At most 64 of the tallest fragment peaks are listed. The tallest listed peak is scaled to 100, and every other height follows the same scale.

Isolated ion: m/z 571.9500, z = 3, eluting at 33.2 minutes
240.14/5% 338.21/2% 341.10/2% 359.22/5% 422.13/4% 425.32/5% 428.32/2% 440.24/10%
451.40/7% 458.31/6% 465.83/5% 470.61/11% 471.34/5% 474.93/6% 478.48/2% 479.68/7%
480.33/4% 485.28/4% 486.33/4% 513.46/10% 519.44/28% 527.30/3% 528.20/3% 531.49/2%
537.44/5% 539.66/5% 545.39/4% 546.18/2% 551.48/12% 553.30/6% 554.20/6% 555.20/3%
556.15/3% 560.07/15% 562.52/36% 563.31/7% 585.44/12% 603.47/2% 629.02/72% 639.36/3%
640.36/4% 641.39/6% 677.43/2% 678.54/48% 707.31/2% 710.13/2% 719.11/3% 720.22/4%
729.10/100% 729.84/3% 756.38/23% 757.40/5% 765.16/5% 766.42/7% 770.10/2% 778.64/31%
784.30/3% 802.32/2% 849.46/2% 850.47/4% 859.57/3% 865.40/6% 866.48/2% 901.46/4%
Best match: GTVTVSKEGVDYEAMK - 0.99
Molecular formula: C73H120N18O27S
Monoisotopic mass: 1712.8291 Da
Error: -0.5 ppm
Cleavages seen: 9 of 15
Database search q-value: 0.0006
Precursor neutral mass: 1712.828 Da
Peaks accounted for: b4 at 359.22, b5-H2O at 440.24, b5 at 458.31, y14^3+ at 519.44, b6 at 545.39, y10^2+ at 585.44, y11^2+ at 629.02, y5 at 641.39, y12^2+ at 678.54, y13^2+ at 729.10, y6 at 756.38, y6 M+1 at 757.40, y14^2+ at 778.64, b8 at 802.32, b9 at 859.57

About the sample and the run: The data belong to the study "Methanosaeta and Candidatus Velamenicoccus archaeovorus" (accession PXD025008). Conditions of this sample: run type: fraction series; organism: Methanosaeta and Candidatus Velamenicoccus archaeovorus (enrichment culture); material: cells; medium: methanogenic medium with limonene as carbon source; fraction: gel slice 10. Protease: trypsin. Spectra from LTQ Orbitrap Velos, fragmentation method CID. Fragments were measured at unit resolution, so match them within 0.5 m/z.